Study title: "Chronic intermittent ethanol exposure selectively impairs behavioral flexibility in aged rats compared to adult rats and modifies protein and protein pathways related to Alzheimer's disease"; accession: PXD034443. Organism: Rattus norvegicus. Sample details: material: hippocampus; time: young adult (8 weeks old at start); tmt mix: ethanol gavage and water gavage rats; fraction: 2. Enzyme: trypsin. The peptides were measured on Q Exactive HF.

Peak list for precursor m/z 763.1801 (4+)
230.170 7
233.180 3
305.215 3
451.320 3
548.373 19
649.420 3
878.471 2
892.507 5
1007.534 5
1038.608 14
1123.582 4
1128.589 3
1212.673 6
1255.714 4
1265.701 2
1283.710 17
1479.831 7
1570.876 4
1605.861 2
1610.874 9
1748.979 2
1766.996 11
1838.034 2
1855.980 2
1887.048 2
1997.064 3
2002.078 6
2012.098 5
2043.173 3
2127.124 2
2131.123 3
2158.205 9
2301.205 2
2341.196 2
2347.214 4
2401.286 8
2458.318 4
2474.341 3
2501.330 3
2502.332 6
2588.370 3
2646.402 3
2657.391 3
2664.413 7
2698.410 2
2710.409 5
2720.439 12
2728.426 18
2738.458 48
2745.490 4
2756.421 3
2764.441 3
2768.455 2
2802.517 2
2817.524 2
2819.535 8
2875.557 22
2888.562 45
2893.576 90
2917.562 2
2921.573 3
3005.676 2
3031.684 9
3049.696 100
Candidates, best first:
1) [+304.2071]-GK[+304.2071]EDSSAPVMK[+304.2071]DENTPK[+304.2071]	99%
Modifications: a TMTpro tag on the N-terminus, a TMTpro tag on K2, a TMTpro tag on K11 and a TMTpro tag on K17
Formula: C107[13C]28H225N25[15N]8O42S
Theoretical neutral mass: 3048.6908 Da
Precursor mass error: +0.2 ppm
Share of listed intensity explained: 42%
Bond coverage: 12 of 16
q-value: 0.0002
Neutral mass: 3048.691 Da
Stretches of unproven order: G1-K2, P8-V9, E13-N14
Marked peaks: 451.320 is y1 | 548.373 is y2 | 649.420 is y3 | 892.507 is y5 | 1007.534 is y6 | 1570.876 is y8 | 1766.996 is y10 | 1838.034 is y11 | 2012.098 is y13 | 2127.124 is y14 | 1128.589 is y15++ | 1038.608 is b4 | 1212.673 is b6 | 1283.710 is b7 | 1479.831 is b9 | 1610.874 is b10 | 2043.173 is b11 | 2158.205 is b12 | 2401.286 is b14 | 2502.332 is b15 | 1748.979 is y10-H2O | 1265.701 is b7-H2O | 1255.714 is a7 | 2474.341 is a15 | 3049.696 is precursor | 305.215 is tag ion